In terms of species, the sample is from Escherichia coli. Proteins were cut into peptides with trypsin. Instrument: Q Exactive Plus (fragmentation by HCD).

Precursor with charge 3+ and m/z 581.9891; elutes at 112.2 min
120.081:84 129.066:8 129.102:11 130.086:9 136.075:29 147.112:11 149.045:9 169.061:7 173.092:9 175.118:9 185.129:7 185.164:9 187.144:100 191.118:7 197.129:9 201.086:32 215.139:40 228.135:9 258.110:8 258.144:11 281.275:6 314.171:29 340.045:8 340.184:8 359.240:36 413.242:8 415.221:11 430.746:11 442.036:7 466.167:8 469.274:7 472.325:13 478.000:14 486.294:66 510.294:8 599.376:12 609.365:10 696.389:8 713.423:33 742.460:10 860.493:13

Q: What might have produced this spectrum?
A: TIAELVEQFNLPIEK (high, 99%)

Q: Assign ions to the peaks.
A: 147.112 -> y1 | 486.294 -> y4 | 599.376 -> y5 | 713.423 -> y6 | 860.493 -> y7 | 430.746 -> y7²⁺ | 215.139 -> b2 | 415.221 -> b4 | 129.102 -> y1-H2O | 130.086 -> y1-NH3 | 258.144 -> y2-H2O | 469.274 -> y4-NH3 | 696.389 -> y6-NH3 | 197.129 -> b2-H2O | 510.294 -> b5-H2O | 609.365 -> b6-H2O | 187.144 -> a2 | 173.092 -> int(AE-CO) | 185.129 -> int(IA) | 201.086 -> int(AE) | 228.135 -> int(NL) | 258.110 -> int(EQ) | 314.171 -> int(IAE) | 413.242 -> int(AELV) | 120.081 -> F immonium

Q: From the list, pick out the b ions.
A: b2 and b4.

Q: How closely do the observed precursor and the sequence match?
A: The computed m/z is 581.9891; the error is therefore 0.0 ppm.

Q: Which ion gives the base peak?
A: Peak m/z 187.144 -> a2: the first 2 residues (TI), charge 1+, minus CO.